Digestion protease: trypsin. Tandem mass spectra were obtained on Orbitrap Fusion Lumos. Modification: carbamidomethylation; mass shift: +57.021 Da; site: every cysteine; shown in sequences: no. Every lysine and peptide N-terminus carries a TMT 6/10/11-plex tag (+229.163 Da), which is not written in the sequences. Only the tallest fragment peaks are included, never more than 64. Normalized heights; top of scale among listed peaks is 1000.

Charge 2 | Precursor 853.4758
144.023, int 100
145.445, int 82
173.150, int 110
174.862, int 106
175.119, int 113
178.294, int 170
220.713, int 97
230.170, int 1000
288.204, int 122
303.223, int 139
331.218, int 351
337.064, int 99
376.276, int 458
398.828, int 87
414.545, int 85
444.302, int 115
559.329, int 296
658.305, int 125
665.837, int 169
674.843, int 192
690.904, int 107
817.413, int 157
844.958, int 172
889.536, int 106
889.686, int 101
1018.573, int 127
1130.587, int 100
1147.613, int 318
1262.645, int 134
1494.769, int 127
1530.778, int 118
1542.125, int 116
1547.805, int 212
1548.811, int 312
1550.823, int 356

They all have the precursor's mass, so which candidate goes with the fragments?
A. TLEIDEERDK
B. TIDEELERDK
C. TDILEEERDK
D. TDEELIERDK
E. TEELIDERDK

Option B, TIDEELERDK. Number of matched b and y ions: 5 for A, 10 for B, 5 for C, 5 for D and 4 for E.

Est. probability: 0.99
Labelled peaks:
- intact tag, 230.170
- y1, 376.276
- b1, 331.218
- y7, 1147.613
- b3, 559.329
- parent-NH3++, 844.958
- b9++, 665.837
- b5, 817.413
- a1, 303.223
- y8, 1262.645
- y6, 1018.573
- b2, 444.302
- y5, 889.536
- y7-NH3, 1130.587